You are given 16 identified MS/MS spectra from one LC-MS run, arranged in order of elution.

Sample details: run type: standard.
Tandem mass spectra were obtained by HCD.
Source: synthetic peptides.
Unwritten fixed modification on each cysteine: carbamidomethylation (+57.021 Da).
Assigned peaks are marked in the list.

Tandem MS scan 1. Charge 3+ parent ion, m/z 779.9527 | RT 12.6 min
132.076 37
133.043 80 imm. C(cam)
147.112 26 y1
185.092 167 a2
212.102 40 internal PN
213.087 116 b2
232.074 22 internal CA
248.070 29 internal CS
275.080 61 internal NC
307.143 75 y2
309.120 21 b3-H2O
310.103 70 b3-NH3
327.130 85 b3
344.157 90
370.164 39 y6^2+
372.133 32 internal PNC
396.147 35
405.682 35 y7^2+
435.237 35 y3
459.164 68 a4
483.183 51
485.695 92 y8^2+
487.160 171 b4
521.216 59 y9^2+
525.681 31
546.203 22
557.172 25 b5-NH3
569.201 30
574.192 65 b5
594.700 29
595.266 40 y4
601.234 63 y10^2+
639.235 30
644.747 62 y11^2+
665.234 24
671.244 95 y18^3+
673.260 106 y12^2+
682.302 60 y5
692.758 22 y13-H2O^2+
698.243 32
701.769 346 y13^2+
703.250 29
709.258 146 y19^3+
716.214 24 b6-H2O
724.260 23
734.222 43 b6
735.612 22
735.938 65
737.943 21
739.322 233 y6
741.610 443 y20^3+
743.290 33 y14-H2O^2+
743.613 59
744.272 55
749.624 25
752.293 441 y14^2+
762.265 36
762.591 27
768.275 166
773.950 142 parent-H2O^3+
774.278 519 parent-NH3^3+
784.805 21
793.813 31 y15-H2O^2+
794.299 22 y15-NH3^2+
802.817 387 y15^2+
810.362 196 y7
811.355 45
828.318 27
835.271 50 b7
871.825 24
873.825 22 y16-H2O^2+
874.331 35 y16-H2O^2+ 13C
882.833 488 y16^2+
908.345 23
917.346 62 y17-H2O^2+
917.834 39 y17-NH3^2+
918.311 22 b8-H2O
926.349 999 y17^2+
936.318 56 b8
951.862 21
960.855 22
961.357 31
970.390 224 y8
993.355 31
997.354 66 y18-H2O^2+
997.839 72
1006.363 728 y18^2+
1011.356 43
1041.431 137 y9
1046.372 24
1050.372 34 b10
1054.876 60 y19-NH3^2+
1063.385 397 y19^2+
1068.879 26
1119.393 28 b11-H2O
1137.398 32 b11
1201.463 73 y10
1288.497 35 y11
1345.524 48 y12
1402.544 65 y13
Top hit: DPNCSCTTGGSCACAGSCKCK
Confidence: 0.99

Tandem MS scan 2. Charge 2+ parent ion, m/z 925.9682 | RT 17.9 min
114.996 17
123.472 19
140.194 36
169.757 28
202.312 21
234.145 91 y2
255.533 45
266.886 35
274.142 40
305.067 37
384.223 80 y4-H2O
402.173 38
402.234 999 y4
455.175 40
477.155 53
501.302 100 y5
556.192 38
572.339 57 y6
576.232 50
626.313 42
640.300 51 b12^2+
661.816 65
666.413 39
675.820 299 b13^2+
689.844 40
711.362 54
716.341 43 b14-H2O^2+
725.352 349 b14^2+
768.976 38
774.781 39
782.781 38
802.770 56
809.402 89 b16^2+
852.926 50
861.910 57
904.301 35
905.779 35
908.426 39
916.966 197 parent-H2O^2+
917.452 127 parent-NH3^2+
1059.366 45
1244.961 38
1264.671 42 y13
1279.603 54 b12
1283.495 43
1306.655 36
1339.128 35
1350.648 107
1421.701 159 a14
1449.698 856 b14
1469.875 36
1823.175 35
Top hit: AQLCNPGRSASHAVPASK
Confidence: 0.90

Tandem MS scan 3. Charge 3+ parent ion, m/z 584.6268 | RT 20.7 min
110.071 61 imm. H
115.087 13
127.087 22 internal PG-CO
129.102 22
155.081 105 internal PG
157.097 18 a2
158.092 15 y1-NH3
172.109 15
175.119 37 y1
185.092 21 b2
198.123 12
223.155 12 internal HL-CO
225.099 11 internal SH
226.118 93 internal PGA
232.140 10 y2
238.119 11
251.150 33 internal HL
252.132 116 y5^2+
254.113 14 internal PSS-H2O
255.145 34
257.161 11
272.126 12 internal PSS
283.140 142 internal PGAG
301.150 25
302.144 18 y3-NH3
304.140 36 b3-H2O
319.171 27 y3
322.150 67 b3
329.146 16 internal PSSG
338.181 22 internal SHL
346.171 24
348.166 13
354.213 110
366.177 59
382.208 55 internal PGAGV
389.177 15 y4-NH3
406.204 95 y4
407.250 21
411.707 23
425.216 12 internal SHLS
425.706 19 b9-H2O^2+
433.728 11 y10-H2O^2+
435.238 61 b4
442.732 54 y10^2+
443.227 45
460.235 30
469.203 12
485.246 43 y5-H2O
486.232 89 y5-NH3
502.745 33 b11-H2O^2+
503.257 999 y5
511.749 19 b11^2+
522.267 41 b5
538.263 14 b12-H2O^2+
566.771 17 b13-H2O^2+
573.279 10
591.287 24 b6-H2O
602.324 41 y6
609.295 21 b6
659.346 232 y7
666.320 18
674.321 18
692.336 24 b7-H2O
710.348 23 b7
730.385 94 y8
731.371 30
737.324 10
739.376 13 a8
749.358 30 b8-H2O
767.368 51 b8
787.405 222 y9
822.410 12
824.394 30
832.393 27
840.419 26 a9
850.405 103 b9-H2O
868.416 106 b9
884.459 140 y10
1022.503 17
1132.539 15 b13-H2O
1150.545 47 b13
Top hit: PSHLSSTGTPGAGVPSSGR
Confidence: 0.99

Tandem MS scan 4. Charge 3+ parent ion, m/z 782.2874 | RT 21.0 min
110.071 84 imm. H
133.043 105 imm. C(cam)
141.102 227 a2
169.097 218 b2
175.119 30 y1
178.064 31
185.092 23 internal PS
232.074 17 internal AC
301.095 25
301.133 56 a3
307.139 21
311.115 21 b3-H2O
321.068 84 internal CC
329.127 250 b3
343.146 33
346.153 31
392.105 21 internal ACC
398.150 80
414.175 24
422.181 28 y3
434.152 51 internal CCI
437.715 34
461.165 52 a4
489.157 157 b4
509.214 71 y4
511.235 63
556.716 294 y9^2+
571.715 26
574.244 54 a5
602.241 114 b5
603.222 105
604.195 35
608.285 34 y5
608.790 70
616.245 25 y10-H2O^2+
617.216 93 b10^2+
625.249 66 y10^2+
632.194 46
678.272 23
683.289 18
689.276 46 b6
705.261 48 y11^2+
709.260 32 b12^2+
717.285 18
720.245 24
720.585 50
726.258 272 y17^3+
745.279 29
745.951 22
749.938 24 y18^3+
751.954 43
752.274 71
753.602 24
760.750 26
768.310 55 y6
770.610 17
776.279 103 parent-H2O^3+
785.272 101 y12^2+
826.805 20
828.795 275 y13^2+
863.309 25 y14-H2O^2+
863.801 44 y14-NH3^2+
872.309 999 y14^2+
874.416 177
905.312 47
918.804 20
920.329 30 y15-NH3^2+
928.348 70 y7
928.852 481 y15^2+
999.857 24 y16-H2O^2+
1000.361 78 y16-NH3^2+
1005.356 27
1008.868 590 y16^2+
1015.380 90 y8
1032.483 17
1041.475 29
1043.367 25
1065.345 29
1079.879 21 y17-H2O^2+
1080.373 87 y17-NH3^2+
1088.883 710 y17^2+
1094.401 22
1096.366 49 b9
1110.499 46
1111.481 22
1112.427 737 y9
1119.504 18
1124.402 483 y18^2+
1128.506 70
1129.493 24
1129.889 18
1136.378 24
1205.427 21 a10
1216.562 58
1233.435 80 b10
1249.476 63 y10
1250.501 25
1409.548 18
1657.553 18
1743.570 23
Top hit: PACCISSCCHPSCCVSSCR
Confidence: 0.99

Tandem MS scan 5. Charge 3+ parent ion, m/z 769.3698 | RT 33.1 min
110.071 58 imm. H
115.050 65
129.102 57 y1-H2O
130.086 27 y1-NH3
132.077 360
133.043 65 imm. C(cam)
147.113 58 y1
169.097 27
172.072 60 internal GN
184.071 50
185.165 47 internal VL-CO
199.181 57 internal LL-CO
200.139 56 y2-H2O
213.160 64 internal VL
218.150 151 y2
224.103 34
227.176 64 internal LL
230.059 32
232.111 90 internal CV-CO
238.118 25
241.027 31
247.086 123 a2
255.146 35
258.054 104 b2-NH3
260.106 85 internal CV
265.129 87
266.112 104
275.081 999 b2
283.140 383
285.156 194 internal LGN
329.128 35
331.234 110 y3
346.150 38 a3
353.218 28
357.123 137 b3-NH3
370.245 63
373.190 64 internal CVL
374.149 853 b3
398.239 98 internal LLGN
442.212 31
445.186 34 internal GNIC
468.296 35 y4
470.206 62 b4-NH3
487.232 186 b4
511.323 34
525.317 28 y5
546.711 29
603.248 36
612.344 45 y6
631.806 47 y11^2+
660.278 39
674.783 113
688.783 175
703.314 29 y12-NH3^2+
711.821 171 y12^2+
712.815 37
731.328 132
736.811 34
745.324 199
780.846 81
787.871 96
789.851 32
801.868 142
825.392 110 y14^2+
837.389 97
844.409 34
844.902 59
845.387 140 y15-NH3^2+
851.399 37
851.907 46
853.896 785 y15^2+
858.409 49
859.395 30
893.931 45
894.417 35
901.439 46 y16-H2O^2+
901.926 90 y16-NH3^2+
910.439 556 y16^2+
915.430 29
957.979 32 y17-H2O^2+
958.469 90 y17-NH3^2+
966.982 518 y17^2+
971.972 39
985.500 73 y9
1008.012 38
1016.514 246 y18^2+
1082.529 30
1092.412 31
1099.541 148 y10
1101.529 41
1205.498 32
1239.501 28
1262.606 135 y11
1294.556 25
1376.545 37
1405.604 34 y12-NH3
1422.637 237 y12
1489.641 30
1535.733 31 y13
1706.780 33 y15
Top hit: NCVLLGNICYNCGRSGHIAK
Confidence: 0.99

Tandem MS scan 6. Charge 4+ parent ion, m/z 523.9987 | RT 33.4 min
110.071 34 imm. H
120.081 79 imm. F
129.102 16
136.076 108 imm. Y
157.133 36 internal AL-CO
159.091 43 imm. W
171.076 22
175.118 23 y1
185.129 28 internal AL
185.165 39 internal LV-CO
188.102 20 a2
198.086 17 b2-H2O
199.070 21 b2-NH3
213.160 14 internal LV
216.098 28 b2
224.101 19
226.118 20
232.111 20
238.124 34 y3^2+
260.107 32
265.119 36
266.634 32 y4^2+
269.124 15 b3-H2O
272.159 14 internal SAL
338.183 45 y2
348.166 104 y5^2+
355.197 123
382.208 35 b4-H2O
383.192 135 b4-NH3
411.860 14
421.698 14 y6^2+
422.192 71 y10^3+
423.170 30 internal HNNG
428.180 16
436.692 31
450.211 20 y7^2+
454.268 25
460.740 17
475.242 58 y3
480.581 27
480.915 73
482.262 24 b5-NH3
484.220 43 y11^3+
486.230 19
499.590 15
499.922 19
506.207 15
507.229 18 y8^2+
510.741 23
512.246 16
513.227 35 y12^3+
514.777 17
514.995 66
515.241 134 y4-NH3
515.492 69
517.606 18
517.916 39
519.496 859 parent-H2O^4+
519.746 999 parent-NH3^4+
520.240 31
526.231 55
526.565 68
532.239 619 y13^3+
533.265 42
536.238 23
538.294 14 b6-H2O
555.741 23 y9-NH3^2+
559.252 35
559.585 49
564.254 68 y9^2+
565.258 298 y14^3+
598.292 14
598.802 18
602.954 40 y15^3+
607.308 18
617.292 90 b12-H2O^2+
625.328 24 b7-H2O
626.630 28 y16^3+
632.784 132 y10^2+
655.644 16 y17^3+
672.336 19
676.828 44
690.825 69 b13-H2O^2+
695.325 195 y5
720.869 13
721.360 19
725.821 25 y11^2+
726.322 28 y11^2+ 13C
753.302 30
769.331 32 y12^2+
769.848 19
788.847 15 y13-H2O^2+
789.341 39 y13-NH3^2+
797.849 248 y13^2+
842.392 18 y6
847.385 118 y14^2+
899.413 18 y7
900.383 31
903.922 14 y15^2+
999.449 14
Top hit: QSALVGSWHNNGFYGHYR
Confidence: 0.99

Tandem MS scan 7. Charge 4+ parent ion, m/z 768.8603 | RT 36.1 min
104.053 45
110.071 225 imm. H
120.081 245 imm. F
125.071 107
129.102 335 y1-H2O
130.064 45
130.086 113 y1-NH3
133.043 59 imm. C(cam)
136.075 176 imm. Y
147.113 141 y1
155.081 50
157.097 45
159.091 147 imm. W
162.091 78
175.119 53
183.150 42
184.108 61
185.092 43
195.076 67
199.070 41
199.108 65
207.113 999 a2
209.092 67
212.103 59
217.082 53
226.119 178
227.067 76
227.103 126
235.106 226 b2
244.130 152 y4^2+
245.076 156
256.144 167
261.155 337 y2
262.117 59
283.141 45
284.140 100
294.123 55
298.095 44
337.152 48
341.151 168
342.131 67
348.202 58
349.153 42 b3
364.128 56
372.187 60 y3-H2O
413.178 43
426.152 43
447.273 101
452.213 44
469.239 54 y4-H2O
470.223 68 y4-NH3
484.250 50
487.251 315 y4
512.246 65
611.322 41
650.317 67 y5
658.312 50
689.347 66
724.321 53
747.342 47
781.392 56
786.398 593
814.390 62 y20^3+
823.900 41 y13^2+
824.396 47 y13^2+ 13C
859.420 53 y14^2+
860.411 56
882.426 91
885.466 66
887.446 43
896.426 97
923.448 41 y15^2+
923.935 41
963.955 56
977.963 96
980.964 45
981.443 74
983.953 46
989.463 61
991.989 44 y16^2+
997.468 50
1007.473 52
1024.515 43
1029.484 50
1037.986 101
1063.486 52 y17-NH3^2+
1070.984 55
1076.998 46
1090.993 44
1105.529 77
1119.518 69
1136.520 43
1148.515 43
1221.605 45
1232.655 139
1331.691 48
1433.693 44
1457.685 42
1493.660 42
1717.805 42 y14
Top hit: SFNPWGLQCHQAHLTRLCSEYPENK
Confidence: 0.90

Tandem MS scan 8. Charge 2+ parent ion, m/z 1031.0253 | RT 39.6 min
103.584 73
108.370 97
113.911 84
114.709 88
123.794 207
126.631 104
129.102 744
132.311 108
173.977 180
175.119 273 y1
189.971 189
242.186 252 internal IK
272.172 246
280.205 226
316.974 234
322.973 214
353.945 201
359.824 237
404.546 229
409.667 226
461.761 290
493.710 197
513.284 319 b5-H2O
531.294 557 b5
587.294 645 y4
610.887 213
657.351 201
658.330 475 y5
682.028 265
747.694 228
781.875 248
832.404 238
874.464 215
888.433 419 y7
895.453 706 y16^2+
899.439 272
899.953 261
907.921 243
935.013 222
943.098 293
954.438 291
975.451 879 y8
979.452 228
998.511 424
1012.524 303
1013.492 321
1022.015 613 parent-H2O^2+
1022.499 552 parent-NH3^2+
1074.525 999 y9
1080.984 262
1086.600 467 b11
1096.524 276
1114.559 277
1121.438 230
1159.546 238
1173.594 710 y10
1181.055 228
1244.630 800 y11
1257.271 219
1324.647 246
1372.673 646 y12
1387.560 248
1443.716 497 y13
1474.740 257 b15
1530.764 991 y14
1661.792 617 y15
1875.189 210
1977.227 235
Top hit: ASIKMSAQAVVSTEAPWER
Confidence: 0.99

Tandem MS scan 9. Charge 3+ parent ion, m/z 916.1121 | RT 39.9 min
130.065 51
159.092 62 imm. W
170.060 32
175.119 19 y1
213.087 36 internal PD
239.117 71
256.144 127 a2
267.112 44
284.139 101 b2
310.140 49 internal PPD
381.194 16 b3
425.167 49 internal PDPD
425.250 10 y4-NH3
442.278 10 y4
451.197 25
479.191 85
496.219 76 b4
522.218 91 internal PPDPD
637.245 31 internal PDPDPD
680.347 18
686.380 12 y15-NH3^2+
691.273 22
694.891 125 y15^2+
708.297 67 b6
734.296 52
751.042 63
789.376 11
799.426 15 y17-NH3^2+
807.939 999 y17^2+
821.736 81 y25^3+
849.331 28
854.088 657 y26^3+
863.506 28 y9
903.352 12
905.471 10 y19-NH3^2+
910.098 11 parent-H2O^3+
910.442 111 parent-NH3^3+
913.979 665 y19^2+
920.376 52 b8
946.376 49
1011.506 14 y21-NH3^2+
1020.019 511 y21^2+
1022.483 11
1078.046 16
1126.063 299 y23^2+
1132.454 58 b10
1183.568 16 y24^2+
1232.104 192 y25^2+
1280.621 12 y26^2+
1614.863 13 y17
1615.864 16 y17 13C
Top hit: WPPDPDPDPDPEPAGGSRPGPAVPGLR
Confidence: 0.90

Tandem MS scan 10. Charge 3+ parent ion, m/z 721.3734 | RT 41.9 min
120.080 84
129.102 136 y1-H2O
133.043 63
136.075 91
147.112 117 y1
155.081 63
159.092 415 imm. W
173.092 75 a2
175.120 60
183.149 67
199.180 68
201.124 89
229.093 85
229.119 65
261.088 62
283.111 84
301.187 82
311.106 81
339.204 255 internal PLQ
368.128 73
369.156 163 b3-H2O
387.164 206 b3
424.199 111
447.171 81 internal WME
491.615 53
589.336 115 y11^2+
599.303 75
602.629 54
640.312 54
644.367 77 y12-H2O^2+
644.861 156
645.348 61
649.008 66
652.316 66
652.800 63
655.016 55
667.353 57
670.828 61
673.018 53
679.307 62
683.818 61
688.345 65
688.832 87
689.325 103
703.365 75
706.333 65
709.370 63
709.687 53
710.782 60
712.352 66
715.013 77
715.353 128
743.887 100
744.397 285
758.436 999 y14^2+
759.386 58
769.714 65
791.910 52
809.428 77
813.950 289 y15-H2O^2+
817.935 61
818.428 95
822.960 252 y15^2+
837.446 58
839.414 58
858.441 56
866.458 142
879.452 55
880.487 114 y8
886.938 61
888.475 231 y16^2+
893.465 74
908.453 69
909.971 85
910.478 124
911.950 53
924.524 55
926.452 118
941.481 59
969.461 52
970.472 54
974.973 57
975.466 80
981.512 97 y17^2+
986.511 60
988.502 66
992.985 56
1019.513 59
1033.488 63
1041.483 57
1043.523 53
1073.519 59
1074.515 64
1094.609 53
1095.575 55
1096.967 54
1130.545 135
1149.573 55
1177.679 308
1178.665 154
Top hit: EAWMEPLQPTVHQGVAQLK
Confidence: 0.90

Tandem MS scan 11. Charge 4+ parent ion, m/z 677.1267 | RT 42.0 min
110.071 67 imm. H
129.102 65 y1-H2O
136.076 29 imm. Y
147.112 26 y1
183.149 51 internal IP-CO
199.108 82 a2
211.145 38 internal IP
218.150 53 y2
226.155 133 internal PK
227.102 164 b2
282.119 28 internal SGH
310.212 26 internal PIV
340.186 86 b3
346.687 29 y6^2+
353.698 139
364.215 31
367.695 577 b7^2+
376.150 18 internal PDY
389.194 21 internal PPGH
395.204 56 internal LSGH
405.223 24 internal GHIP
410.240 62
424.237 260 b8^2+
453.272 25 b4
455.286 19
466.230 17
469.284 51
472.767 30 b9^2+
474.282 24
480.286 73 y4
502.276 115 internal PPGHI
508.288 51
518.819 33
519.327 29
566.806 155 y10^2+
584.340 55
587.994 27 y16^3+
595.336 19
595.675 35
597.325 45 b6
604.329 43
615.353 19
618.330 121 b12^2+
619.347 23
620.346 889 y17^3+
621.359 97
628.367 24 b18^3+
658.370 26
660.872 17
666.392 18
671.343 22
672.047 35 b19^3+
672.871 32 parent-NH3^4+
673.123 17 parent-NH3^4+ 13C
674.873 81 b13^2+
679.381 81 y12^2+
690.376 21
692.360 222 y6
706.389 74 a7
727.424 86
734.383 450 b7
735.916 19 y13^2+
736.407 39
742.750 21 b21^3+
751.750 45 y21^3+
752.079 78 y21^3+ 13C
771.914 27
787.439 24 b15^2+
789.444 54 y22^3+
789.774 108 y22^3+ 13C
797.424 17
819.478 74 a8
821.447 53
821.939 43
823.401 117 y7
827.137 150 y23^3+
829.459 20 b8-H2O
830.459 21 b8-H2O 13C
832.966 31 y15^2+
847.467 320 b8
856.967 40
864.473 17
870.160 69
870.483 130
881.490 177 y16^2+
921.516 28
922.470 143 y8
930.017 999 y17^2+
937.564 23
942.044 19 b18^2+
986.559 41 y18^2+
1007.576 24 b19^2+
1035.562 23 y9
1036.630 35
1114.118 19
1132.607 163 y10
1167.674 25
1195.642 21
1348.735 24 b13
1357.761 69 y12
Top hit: PELLSGHIPPGHIPKPIVMPDYVAK
Confidence: 0.99

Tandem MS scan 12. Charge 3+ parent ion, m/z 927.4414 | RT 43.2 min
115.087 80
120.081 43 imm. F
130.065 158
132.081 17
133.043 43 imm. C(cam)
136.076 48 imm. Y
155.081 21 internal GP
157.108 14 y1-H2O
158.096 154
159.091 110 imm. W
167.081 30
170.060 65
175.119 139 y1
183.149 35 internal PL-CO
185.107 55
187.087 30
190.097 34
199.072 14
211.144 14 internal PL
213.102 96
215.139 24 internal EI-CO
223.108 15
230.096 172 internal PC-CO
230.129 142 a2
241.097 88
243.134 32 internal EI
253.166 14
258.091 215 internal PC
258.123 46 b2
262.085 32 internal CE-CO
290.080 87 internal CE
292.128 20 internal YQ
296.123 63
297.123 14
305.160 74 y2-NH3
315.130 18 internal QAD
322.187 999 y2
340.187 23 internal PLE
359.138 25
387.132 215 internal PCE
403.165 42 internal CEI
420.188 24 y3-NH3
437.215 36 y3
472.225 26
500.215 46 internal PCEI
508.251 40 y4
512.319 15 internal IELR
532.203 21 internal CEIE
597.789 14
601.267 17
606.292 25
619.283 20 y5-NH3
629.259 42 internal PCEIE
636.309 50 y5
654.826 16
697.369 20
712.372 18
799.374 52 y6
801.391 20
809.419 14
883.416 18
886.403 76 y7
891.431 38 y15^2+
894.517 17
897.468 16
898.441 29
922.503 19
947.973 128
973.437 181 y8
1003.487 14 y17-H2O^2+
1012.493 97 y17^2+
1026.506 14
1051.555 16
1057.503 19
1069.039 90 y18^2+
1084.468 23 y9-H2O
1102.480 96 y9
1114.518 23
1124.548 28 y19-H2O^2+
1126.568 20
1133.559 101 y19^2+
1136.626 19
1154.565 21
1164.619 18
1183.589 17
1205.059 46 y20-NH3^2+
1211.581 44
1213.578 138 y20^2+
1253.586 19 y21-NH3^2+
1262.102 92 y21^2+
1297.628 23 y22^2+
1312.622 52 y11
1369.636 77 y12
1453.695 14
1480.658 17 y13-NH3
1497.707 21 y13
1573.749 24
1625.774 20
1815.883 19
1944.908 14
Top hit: WAPCEIELRQQGPLESSYQADFR
Confidence: 0.99

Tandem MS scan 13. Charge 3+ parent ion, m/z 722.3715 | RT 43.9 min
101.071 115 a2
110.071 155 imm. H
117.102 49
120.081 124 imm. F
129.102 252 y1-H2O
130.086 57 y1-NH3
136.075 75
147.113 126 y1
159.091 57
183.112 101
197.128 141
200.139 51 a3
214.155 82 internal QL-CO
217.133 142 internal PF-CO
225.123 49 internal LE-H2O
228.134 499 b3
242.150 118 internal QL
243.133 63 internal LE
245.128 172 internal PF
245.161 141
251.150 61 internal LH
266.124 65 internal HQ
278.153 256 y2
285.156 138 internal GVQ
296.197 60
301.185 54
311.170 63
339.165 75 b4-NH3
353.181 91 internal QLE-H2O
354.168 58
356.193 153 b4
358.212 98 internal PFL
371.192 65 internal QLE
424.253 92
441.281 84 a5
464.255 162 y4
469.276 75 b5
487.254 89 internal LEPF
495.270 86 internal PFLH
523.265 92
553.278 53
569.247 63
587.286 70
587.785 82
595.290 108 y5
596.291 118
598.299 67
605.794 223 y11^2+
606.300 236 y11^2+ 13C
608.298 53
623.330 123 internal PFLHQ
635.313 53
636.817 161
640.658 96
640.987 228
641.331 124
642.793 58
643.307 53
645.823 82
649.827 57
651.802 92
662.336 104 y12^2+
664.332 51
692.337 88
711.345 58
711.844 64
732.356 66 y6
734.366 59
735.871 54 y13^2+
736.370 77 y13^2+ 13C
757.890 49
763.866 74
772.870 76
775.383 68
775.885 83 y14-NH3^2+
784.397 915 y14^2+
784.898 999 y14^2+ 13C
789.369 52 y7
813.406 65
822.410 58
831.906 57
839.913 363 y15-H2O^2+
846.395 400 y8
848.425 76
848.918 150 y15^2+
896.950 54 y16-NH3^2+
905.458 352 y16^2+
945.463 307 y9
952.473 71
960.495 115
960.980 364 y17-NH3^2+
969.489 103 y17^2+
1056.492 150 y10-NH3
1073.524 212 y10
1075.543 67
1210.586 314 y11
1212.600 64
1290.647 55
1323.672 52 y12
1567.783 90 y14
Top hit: AGVQLEPFLHQVGGHMSVMK
Confidence: 0.99

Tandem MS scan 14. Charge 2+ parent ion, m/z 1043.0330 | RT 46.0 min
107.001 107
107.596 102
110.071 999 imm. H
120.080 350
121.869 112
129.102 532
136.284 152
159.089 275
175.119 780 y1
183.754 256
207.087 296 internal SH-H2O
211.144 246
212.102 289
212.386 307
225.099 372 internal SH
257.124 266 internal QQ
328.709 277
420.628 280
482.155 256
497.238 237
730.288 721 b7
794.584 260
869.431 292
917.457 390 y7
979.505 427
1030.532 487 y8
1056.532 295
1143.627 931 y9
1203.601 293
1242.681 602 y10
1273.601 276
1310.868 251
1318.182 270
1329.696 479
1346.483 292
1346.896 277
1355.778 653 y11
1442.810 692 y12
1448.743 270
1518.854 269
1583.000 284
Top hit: MDTASHSLVLLQQLNMQR
Confidence: 0.90

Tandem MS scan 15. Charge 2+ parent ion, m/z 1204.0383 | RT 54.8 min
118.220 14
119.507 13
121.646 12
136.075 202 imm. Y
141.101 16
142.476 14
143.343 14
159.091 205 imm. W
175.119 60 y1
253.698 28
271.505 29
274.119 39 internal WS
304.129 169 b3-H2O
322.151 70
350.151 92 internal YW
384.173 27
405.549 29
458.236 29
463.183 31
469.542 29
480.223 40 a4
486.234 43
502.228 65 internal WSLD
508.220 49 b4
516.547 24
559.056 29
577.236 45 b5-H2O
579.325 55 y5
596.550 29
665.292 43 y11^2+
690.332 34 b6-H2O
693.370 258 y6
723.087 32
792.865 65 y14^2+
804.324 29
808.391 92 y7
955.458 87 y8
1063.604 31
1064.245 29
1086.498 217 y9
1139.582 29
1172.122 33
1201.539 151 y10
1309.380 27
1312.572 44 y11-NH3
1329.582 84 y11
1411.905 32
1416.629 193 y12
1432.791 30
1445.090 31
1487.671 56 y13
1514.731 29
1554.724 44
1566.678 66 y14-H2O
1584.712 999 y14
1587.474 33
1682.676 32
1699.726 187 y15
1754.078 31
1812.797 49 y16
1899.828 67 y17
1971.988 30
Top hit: GTYWSLDPASQDMFDNGSFLR
Confidence: 0.99

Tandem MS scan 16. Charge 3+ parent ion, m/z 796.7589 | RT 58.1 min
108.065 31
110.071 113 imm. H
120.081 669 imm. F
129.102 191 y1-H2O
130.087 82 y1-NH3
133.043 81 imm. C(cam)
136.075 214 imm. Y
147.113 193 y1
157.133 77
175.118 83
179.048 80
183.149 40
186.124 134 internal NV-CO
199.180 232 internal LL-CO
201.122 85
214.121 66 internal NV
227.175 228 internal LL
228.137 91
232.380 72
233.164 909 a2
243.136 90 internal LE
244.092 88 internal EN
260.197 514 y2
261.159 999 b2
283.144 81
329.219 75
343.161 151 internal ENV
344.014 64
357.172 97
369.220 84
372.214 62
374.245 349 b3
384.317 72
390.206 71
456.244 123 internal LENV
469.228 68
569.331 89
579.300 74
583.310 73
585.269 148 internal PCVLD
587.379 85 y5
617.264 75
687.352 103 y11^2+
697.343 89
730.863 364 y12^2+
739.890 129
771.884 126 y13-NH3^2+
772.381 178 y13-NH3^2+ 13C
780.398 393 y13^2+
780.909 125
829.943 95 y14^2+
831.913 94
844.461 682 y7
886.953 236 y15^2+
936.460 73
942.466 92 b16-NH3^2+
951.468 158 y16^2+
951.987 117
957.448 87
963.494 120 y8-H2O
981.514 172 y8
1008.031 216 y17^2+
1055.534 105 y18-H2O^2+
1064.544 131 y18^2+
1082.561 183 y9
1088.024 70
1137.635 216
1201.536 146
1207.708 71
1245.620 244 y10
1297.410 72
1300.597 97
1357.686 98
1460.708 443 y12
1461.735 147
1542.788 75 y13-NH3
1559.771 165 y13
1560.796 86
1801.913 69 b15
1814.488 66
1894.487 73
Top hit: FLLLENVVSQYTHPCVLDLK
Confidence: 0.99